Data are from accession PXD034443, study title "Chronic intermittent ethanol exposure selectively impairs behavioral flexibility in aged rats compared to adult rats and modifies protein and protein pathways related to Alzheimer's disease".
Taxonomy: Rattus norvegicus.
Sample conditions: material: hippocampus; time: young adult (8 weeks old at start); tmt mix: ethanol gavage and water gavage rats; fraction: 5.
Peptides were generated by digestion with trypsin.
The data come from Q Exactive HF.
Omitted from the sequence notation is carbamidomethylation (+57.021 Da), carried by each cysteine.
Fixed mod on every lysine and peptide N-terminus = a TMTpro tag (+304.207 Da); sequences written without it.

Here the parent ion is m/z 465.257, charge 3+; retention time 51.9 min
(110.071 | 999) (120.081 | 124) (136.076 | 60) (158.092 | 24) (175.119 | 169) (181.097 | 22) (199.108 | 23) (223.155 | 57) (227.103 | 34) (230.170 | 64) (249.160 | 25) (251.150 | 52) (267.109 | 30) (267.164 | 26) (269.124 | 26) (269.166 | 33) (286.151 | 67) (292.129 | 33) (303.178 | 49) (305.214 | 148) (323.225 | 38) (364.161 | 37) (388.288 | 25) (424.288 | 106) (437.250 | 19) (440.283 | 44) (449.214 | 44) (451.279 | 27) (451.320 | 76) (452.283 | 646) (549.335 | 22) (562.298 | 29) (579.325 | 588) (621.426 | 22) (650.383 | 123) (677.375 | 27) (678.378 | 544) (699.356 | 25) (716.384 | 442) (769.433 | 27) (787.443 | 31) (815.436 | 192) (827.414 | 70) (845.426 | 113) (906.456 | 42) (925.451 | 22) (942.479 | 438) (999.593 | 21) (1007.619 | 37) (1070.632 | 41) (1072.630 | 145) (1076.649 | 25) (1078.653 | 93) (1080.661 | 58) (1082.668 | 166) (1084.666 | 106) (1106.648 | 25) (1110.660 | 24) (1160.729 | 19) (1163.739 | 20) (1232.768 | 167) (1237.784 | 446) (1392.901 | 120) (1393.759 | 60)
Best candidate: FPEHLYQR
Certainty: secure, 99%
Close rivals: none
Chemical formula: C59[13C]7H97N15[15N]2O16; Explained intensity: 72%; Protein: Dihydropyrimidinase-related protein 1 (Crmp1, Q62950); Location: 474-481; Protein's organism: Rattus norvegicus; Measured neutral mass: 1392.749 Da; Termini: one end was not made by the enzyme
Marked peaks: {"110.071": "imm. H", "452.283": "b1", "579.325": "y4", "678.378": "b3", "716.384": "y5", "942.479": "y7", "815.436": "b4", "175.119": "y1", "305.214": "whole tag", "120.081": "imm. F", "650.383": "a3", "845.426": "y6", "424.288": "a1", "827.414": "y6-H2O", "286.151": "y2-NH3", "136.076": "imm. Y", "1393.759": "prec", "223.155": "HL-CO internal", "251.150": "HL internal", "303.178": "y2", "449.214": "y3-NH3", "364.161": "PEH internal", "227.103": "PE internal", "292.129": "YQ internal", "787.443": "a4", "267.109": "EH internal", "562.298": "y4-NH3", "699.356": "y5-NH3", "158.092": "y1-NH3", "199.108": "PE-CO internal", "549.335": "b2", "925.451": "y7-NH3"}